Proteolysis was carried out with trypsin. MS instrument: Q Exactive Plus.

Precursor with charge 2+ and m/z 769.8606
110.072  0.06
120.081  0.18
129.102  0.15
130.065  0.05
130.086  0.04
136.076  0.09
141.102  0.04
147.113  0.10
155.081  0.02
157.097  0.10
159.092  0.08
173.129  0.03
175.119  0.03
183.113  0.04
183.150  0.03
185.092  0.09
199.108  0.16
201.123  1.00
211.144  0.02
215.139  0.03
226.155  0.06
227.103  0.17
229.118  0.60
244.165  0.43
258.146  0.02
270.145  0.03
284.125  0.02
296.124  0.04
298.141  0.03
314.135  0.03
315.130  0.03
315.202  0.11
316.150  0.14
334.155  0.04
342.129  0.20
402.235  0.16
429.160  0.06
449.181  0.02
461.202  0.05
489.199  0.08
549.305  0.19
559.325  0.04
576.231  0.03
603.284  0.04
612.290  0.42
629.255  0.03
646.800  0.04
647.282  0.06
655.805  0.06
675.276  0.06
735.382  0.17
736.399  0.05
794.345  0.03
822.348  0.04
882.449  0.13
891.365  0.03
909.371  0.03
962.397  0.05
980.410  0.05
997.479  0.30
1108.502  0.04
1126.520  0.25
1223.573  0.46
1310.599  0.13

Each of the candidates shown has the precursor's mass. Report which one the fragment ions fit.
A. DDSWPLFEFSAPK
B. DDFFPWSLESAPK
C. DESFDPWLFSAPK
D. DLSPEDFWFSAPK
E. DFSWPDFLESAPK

Answer: D (DLSPEDFWFSAPK). b and y ions matched: 5 for A, 4 for B, 5 for C, 15 for D and 4 for E.

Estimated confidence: confident
Assignments: imm(F) = 120.081; y1-H2O = 129.102; y1-NH3 = 130.086; y1 = 147.113; int(SP-CO) = 157.097; imm(W) = 159.092; int(SP) = 185.092; int(PE-CO) = 199.108; a2 = 201.123; y2-H2O = 226.155; int(PE) = 227.103; b2 = 229.118; y2 = 244.165; int(SPE-H2O) = 296.124; b3-H2O = 298.141; int(SPE) = 314.135; y3 = 315.202; b3 = 316.150; int(FW) = 334.155; int(PED) = 342.129; y4 = 402.235; int(SPED) = 429.160; int(DFW) = 449.181; int(PEDF) = 489.199; y5 = 549.305; y10-H2O++ = 603.284; y10++ = 612.290; y11-H2O++ = 646.800; y11++ = 655.805; int(PEDFW) = 675.276; y6 = 735.382; int(PEDFWF) = 822.348; y7 = 882.449; y8 = 997.479; y9-H2O = 1108.502; y9 = 1126.520; y10 = 1223.573; y11 = 1310.599